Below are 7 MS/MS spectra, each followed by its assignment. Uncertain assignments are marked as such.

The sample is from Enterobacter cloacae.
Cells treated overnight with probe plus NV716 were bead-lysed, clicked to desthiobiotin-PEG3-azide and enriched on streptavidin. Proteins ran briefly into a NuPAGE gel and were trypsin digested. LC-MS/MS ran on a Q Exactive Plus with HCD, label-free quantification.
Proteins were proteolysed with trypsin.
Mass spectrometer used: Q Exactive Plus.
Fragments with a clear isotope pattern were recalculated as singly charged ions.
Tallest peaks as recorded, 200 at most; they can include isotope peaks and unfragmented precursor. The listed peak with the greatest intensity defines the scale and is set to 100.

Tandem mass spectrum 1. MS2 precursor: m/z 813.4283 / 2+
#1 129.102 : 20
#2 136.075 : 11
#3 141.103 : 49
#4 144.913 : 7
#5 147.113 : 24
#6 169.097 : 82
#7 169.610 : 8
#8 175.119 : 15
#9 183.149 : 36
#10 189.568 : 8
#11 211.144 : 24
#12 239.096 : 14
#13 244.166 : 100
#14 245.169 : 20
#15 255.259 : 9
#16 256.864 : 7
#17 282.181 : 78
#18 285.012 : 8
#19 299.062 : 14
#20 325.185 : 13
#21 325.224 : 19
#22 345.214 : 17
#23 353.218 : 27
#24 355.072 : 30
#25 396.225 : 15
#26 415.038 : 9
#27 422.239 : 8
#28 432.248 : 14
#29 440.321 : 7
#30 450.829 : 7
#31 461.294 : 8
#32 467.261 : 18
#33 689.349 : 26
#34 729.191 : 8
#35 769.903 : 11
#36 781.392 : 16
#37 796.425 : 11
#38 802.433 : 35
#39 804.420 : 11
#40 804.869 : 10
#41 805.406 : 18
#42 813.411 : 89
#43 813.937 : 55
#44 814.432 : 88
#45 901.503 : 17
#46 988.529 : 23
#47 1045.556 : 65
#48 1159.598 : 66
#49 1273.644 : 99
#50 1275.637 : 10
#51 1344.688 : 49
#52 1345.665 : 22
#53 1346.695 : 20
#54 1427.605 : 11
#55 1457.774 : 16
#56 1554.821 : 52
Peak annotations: 147.113 y1 +K; 244.166 y2 +P; 345.214 y3 +T; 432.248 y4 +S; 689.349 y6 +EQ; 802.433 y7 +L; 901.503 y8 +V; 988.529 y9 +S; 1045.556 y10 +G; 1159.598 y11 +N; 1273.644 y12 +N; 1344.688 y13 +A; 1457.774 y14 +L; 1554.821 y15 +P; 169.097 b2 +AP; 282.181 b3 +L; 353.218 b4 +A; 467.261 b5 +N; 129.102 y1-H2O; 141.103 a2; 325.224 a4; 804.420 parent-H2O^2+; 183.149 int. PL-CO; 211.144 int. PL; 396.225 int. PLAN; 245.169 y2 iso1
Rank 1: APLANNGSVLEQSTPK
How sure: 99%
Next best: n/a
Theoretical neutral mass: 1624.8420 Da

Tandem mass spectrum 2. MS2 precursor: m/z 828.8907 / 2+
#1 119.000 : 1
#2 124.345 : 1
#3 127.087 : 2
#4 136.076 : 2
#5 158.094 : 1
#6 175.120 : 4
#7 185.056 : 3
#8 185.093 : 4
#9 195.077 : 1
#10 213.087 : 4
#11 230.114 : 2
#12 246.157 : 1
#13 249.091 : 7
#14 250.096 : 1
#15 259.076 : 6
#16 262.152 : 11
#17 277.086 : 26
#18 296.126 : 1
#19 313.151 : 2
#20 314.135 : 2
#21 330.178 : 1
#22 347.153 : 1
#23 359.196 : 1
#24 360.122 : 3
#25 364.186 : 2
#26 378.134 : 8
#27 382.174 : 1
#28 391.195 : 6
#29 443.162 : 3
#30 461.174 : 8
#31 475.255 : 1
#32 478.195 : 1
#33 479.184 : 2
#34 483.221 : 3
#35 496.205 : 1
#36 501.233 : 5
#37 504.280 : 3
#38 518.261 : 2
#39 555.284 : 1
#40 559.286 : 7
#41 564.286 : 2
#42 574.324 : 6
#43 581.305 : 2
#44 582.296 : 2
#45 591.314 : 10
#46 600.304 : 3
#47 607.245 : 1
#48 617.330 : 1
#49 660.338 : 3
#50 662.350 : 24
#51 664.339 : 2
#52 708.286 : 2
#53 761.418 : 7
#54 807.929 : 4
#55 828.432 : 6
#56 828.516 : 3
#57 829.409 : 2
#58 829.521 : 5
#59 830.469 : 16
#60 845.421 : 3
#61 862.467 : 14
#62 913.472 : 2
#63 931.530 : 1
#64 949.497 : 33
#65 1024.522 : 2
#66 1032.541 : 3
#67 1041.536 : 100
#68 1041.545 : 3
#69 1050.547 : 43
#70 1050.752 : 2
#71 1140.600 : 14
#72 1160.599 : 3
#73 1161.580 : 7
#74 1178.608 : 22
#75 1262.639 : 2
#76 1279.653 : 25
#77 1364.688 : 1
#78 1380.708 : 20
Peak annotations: 175.120 y1 +R; 262.152 y2 +S; 391.195 y3 +E; 504.280 y4 +I; 591.314 y5 +S; 662.350 y6 +A; 761.418 y7 +V; 862.467 y8 +T; 949.497 y9 +S; 475.255 y9^2+; 1050.547 y10 +T; 1178.608 y11 +Q; 1279.653 y12 +T; 1380.708 y13 +T; 277.086 b2 +M[Oxidation]E; 378.134 b3 +T; 479.184 b4 +T; 607.245 b5 +Q; 708.286 b6 +T; 158.094 y1-NH3; 1032.541 y10-H2O; 1160.599 y11-H2O; 1161.580 y11-NH3; 1262.639 y12-NH3; 213.087 b2-CH4SO; 259.076 b2-H2O; 314.135 b3-CH4SO; 360.122 b3-H2O; 461.174 b4-H2O; 249.091 a2; 230.114 int. TQ; 359.196 int. STVA; 250.096 a2 iso1
Rank 1: M[Oxidation]ETTQTSTVASIESR
How sure: 99%
Next best: n/a
Theoretical neutral mass: 1655.7672 Da

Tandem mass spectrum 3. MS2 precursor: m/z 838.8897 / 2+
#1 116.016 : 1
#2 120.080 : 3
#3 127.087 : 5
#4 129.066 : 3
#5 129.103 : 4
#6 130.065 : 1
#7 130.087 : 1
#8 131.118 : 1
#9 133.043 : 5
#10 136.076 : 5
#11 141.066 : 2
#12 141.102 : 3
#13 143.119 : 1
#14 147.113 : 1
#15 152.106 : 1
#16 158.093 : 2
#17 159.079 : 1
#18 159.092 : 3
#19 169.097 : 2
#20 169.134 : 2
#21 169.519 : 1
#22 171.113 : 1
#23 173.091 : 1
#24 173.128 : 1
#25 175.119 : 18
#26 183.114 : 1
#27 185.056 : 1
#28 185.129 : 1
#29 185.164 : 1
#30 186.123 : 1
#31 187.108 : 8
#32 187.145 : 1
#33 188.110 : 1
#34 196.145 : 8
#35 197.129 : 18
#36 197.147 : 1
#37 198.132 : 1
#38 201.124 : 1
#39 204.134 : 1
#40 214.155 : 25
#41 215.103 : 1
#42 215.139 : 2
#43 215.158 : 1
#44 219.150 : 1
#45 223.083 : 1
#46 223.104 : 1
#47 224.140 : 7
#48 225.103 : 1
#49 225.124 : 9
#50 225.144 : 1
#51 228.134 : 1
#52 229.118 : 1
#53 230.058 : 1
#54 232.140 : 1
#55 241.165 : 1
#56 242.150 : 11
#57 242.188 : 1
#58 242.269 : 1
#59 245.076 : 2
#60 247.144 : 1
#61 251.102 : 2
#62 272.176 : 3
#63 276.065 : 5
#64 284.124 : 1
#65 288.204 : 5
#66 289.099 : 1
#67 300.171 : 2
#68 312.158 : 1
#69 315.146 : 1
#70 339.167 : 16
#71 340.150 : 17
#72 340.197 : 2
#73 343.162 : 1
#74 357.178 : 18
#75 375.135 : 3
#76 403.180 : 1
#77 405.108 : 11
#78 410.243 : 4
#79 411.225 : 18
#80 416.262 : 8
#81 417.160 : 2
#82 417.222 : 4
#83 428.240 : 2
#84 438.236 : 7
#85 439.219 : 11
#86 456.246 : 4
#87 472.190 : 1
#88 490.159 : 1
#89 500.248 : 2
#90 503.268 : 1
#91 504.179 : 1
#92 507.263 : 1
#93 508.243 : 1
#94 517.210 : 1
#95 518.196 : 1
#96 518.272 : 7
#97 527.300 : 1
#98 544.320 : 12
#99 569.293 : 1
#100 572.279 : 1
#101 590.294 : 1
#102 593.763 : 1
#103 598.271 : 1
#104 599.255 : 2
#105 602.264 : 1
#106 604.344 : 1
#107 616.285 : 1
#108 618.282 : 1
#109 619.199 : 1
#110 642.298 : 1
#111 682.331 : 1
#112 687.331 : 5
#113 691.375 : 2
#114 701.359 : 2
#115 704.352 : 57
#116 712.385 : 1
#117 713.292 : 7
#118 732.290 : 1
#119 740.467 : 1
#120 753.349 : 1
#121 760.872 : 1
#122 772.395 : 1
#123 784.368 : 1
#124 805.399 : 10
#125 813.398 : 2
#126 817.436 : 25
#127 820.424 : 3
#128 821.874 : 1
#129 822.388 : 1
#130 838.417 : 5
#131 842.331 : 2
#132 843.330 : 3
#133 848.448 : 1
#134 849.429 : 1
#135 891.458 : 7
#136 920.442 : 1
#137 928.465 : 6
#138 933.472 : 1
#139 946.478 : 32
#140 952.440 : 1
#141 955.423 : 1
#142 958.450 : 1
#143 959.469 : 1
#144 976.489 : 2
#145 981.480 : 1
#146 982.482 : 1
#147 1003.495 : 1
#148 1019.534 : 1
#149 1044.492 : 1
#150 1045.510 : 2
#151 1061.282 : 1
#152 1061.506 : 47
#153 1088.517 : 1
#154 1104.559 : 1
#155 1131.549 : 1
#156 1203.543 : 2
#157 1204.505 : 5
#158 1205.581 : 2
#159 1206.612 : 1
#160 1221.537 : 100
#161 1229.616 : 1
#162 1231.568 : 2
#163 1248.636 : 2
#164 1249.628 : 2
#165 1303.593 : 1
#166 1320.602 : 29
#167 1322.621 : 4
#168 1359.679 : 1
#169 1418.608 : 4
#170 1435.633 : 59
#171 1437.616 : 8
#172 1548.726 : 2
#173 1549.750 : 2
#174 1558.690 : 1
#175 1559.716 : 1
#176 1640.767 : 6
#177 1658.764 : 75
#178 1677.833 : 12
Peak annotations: 175.119 y1 +R; 288.204 y2 +I; 416.262 y3 +Q; 544.320 y4 +Q; 704.352 y5 +C[Carbamidomethyl]; 817.436 y6 +I; 946.478 y7 +E; 1061.506 y8 +D; 1221.537 y9 +C[Carbamidomethyl]; 1320.602 y10 +V; 1435.633 y11 +D; 1548.726 y12 +L; 242.150 b2 +QL; 357.178 b3 +D; 456.246 b4 +V; 158.093 y1-NH3; 527.300 y4-NH3; 687.331 y5-NH3; 928.465 y7-H2O; 1204.505 y9-NH3; 602.264 y9-H2O^2+; 1418.608 y11-NH3; 224.140 b2-H2O; 225.124 b2-NH3; 339.167 b3-H2O; 340.150 b3-NH3; 438.236 b4-H2O; 439.219 b4-NH3; 598.271 b5-H2O; 599.255 b5-NH3; 713.292 b6-H2O; 842.331 b7-H2O; 955.423 b8-H2O; 214.155 a2; 187.108 int. DV-CO; 201.124 int. LD-CO; 215.103 int. DV; 229.118 int. LD; 245.076 int. DE; 276.065 int. C[Carbamidomethyl]D; 289.099 int. C[Carbamidomethyl]Q; 375.135 int. DVC[Carbamidomethyl]; 405.108 int. C[Carbamidomethyl]DE; 490.159 int. DVC[Carbamidomethyl]D; 504.179 int. VC[Carbamidomethyl]DE; 518.196 int. C[Carbamidomethyl]DEI; 133.043 imm. C(cam); 188.110 int. DV-CO iso1; 215.158 a2 iso1; 225.144 b2-H2O iso1
Rank 1: QLDVC[Carbamidomethyl]DEIC[Carbamidomethyl]QQIR
How sure: 99%
Next best: n/a
Theoretical neutral mass: 1675.7658 Da

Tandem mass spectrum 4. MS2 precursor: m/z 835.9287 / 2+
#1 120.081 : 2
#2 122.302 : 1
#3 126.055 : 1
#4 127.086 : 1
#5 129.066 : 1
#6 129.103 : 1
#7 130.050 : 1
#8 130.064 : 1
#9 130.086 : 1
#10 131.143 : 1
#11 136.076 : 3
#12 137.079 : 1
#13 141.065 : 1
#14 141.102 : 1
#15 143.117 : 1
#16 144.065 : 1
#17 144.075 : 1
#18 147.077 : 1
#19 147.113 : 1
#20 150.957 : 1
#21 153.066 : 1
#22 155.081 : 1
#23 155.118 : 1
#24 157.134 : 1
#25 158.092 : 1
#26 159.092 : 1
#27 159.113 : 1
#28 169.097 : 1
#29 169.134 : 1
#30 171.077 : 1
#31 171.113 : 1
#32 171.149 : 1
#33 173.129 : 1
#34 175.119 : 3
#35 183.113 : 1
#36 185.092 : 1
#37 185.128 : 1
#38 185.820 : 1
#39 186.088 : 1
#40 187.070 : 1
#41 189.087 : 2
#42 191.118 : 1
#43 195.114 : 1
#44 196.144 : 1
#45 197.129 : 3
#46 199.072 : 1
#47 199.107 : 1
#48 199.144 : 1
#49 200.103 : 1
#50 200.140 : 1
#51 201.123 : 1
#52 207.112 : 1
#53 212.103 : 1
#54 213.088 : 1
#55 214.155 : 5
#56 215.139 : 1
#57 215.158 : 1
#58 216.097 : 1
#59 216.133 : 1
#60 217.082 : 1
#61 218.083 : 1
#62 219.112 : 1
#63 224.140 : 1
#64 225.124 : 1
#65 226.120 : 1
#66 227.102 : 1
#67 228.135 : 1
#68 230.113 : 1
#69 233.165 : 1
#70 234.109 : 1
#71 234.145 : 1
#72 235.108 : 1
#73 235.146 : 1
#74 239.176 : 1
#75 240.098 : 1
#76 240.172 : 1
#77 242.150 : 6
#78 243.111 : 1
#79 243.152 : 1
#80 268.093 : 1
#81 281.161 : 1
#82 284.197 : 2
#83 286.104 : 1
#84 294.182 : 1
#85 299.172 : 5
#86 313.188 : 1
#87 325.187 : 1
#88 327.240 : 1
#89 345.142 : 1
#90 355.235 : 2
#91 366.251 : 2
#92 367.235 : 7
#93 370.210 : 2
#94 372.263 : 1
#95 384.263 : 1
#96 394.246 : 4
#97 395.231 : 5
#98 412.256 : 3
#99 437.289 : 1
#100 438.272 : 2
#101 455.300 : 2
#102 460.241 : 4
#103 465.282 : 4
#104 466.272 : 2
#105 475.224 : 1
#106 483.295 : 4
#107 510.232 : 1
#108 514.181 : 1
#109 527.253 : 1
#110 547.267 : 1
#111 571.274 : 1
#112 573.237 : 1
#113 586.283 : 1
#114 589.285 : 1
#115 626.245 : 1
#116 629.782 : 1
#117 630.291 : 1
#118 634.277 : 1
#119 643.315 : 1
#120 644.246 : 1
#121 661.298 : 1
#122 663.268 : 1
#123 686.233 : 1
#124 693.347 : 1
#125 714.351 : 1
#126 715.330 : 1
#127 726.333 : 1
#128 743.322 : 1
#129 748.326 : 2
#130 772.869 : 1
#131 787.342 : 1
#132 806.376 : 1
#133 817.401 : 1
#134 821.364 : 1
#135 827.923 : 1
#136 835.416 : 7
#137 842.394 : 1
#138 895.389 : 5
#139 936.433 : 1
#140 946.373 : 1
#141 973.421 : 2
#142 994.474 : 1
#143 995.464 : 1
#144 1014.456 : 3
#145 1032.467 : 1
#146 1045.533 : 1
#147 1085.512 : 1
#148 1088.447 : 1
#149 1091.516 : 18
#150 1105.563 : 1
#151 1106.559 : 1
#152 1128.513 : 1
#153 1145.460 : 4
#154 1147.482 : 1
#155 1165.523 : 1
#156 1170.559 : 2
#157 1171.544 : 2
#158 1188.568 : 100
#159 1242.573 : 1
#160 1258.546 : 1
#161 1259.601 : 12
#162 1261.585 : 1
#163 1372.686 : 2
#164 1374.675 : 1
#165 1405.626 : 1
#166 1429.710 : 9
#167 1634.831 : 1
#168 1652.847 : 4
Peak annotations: 175.119 y1 +R; 475.224 y4 +QGD; 661.298 y6 +DA; 748.326 y7 +S; 895.389 y8 +F; 1091.516 y10 +PV; 1188.568 y11 +P; 1259.601 y12 +A; 1372.686 y13 +L; 1429.710 y14 +G; 242.150 b2 +QL; 299.172 b3 +G; 412.256 b4 +L; 483.295 b5 +A; 158.092 y1-NH3; 1170.559 y11-H2O; 1171.544 y11-NH3; 1242.573 y12-NH3; 224.140 b2-H2O; 225.124 b2-NH3; 281.161 b3-H2O; 394.246 b4-H2O; 395.231 b4-NH3; 465.282 b5-H2O; 466.272 b5-NH3; 214.155 a2; 384.263 a4; 455.300 a5; 141.102 int. AP-CO; 143.117 int. LG-CO; 157.134 int. LA-CO; 169.097 int. AP; 169.134 int. PV-CO; 171.113 int. LG; 185.128 int. LA; 186.088 int. QG; 187.070 int. DA; 195.114 int. PP; 197.129 int. PV; 200.103 int. AQ; 207.112 int. FS-CO; 235.108 int. FS; 284.197 int. LGL; 294.182 int. PPV; 355.235 int. LGLA; 643.315 int. PPVFSD; 120.081 imm. F; 215.158 a2 iso1; 243.152 b2 iso1
Rank 1: QLGLAPPVFSDAQGDR
How sure: 99%
Next best: n/a
Theoretical neutral mass: 1669.8424 Da | Protein's organism: Enterobacter cloacae

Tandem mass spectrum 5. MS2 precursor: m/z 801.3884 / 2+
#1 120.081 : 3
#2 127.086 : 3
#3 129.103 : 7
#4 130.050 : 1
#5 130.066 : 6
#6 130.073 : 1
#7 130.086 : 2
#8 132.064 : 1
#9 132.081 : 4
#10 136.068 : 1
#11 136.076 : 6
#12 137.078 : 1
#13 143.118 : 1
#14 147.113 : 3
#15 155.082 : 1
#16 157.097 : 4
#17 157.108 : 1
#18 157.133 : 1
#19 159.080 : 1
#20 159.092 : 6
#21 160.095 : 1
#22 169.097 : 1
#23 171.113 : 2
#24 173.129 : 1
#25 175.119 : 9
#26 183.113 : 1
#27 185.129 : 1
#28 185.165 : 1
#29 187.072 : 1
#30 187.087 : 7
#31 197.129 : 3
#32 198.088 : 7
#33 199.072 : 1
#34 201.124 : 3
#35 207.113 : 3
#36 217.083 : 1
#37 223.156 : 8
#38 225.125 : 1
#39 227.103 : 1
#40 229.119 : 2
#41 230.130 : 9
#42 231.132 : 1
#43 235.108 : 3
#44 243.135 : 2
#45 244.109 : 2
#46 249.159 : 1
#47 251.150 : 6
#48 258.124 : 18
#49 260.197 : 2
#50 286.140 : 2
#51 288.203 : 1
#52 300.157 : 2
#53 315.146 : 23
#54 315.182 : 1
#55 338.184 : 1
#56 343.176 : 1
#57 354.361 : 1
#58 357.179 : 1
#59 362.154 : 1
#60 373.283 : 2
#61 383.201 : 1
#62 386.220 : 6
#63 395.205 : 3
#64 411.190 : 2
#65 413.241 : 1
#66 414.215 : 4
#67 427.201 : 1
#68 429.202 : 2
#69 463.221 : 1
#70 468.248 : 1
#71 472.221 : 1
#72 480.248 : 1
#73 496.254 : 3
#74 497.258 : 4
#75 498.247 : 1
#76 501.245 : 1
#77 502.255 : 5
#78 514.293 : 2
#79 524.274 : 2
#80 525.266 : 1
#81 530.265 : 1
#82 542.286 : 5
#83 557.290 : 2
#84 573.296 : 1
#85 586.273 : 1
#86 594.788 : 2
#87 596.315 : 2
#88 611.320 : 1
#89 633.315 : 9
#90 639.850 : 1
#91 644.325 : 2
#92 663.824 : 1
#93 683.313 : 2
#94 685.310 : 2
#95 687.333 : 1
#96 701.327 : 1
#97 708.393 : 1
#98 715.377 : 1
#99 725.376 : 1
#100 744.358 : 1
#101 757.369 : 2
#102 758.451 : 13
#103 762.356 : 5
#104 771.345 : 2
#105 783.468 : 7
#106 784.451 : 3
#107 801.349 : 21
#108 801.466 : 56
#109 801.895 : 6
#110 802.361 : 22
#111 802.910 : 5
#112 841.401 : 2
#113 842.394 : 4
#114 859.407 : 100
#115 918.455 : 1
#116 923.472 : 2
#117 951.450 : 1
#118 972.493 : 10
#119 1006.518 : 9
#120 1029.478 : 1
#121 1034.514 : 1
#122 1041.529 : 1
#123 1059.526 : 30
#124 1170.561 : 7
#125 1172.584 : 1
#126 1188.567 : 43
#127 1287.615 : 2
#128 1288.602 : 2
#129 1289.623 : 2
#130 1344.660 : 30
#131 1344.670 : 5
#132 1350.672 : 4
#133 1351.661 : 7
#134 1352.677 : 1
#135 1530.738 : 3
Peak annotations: 175.119 y1 +R; 338.184 y2 +Y; 395.205 y3 +G; 496.254 y4 +T; 633.315 y5 +H; 762.356 y6 +E; 859.407 y7 +P; 972.493 y8 +L; 1059.526 y9 +S; 530.265 y9^2+; 1188.567 y10 +E; 594.788 y10^2+; 644.325 y11^2+ +V; 1344.660 y12 +G; 1530.738 y13 +W; 258.124 b2 +AW; 315.146 b3 +G; 414.215 b4 +V; 157.108 y1-H2O; 841.401 y7-H2O; 1170.561 y10-H2O; 586.273 y10-NH3^2+; 663.824 y12-H2O^2+; 230.130 a2; 386.220 a4; 129.103 int. GV-CO; 157.097 int. GV; 173.129 int. SL-CO; 183.113 int. SL-H2O; 199.072 int. ES-H2O; 201.124 int. SL; 217.083 int. ES; 227.103 int. PE; 229.119 int. VE; 244.109 int. WG; 286.140 int. GVE; 343.176 int. WGV; 472.221 int. WGVE; 136.076 imm. Y; 159.092 imm. W; 137.078 imm. Y iso1; 160.095 imm. W iso1; 231.132 a2 iso1
Rank 1: AWGVESLPEHTGYR
How sure: 99%
Next best: n/a
Theoretical neutral mass: 1600.7634 Da

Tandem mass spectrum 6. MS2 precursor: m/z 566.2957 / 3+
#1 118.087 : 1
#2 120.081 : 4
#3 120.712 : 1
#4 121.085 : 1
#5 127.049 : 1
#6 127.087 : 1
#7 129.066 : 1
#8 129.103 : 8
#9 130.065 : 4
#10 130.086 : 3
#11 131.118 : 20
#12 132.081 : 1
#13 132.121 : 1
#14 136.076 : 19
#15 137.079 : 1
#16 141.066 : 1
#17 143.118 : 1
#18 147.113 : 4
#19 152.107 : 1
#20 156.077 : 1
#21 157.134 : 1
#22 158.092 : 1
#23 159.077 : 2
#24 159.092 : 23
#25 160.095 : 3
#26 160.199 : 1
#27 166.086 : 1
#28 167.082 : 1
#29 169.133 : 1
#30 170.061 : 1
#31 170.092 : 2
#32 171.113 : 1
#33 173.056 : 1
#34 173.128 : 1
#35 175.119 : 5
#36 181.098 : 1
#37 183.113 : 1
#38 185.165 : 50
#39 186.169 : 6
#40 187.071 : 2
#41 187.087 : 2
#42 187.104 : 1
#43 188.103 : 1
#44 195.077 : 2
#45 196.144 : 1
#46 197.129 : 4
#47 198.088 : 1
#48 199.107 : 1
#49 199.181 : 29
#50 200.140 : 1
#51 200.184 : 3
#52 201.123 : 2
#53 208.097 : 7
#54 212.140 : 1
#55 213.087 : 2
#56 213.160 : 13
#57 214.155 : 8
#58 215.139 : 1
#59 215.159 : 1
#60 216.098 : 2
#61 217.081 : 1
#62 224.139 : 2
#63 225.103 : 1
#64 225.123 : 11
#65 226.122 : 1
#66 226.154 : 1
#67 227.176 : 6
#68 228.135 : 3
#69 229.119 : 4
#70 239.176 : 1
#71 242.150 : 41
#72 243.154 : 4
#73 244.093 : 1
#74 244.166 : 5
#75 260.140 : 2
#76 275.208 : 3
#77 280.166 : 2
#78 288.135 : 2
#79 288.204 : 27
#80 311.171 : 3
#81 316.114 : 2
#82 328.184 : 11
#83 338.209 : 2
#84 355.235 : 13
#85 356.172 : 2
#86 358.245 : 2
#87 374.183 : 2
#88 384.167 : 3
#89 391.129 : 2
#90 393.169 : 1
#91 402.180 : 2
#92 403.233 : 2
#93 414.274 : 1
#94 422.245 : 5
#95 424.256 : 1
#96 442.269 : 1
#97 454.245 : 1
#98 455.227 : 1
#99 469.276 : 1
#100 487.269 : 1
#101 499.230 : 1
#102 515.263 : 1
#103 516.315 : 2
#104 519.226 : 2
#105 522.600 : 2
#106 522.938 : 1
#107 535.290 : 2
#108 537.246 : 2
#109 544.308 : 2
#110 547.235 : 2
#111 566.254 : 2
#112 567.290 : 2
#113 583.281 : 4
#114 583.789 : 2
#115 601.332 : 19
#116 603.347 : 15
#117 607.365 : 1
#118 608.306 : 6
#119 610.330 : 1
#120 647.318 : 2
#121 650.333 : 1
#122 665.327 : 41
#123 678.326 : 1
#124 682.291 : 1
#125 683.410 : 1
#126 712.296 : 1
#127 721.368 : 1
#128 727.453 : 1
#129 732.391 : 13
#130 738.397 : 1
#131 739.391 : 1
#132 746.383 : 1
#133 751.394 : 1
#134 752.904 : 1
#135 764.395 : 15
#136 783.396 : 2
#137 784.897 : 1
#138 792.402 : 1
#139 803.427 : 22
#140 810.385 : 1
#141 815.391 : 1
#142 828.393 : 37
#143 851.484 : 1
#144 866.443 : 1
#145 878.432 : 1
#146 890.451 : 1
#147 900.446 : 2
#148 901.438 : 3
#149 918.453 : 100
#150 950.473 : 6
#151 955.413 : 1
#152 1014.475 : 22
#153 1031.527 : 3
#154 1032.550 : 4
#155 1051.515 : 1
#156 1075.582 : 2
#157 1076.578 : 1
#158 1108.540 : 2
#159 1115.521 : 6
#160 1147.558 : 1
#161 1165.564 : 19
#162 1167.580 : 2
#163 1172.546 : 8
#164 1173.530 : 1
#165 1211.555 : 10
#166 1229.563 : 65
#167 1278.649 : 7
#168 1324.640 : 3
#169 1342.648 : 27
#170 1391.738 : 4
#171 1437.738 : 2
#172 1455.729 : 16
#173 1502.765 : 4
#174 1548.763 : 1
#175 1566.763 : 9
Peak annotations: 147.113 y1 +K; 275.208 y2 +K; 422.245 y3 +M[Oxidation]; 608.306 y5 +GE; 665.327 y6 +G; 828.393 y7 +Y; 1014.475 y8 +W; 1115.521 y9 +T; 1172.546 y10 +G; 1229.563 y11 +G; 1342.648 y12 +I; 1455.729 y13 +L; 792.402 y14^2+ +Q; 242.150 b2 +IQ; 355.235 b3 +L; 683.410 b7; 1032.550 b9 +WY; 129.103 y1-H2O; 130.086 y1-NH3; 358.245 y3-CH4SO; 544.308 y5-CH4SO; 601.332 y6-CH4SO; 647.318 y6-H2O; 764.395 y7-CH4SO; 810.385 y7-H2O; 950.473 y8-CH4SO; 499.230 y8-NH3^2+; 1051.515 y9-CH4SO; 1108.540 y10-CH4SO; 1165.564 y11-CH4SO; 1211.555 y11-H2O; 1278.649 y12-CH4SO; 1324.640 y12-H2O; 1391.738 y13-CH4SO; 1566.763 y14-NH3; 783.396 y14-H2O^2+; 224.139 b2-H2O; 225.123 b2-NH3; 338.209 b3-NH3; 851.484 b8-H2O; 214.155 a2; 141.066 int. GT-H2O; 143.118 int. IG-CO; 159.077 int. GT; 171.113 int. IG; 187.071 int. GE; 198.088 int. GGT-H2O; 199.181 int. LI-CO; 216.098 int. GGT; 227.176 int. LI; 228.135 int. IGG; 244.093 int. GGE; 260.140 int. TW-CO; 288.135 int. TW; 391.129 int. GGEM[Oxidation]; 402.180 int. GGTW; 136.076 imm. Y; 159.092 imm. W; 137.079 imm. Y iso1; 160.095 imm. W iso1; 200.184 int. LI-CO iso1; 215.159 a2 iso1; 243.154 b2 iso1
Rank 1: IQLIGGTWYGGEM[Oxidation]KK
How sure: 99%
Next best: n/a
Theoretical neutral mass: 1695.8654 Da

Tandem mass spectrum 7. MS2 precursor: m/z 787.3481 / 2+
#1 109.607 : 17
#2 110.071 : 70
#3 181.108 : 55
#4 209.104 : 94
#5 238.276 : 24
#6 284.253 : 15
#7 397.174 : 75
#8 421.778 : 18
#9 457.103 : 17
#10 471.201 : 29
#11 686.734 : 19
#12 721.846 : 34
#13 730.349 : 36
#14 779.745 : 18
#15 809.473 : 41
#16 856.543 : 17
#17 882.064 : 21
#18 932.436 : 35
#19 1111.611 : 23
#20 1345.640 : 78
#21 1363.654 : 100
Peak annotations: 471.201 b4
Rank 1: VC[Carbamidomethyl]NPDC[Carbamidomethyl]WPQIER
How sure: 60%
Next best: n/a